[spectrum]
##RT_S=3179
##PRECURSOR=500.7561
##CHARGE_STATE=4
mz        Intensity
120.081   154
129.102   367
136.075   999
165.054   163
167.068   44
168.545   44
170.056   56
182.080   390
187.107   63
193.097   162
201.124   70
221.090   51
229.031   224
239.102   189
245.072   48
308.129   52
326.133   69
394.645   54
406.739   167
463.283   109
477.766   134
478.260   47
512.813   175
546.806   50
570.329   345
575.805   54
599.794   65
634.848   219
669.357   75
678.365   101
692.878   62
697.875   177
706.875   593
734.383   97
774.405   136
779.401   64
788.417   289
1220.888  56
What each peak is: 182.080 is y1, 239.102 is y2, 326.133 is y3, 406.739 is b8++, 463.283 is b9++, 512.813 is b10++, 570.329 is b11++, 634.848 is b12++, 678.365 is b13++, 706.875 is b14++, 221.090 is y2-H2O, 669.357 is b13-H2O++, 697.875 is b14-H2O++, 779.401 is b15-H2O++, 187.107 is int VS, 136.075 is Y immonium
Sequences that fit:
* KGKAGRVDLVDESGYVSGY	99%
Chemical formula: C87H138N24O30 | Monoisotopic mass: 1999.0011 Da | Error: -2.9 ppm | Intensity explained: 61% | Bond coverage: 10 of 18 | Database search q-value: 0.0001 | Protein: Tubulin polymerization-promoting protein (TPPP, O94811) | Position in protein: 187-205 | Protein's organism: Homo sapiens | Residues whose order the peaks leave open: K1-D8, Y15-V16

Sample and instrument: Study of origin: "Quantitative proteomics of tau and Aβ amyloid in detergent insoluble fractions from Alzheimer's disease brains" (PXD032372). This one is from Homo sapiens. Proteolysis: Lys-N. Peptides were fragmented with HCD and the spectra were recorded on Orbitrap Eclipse.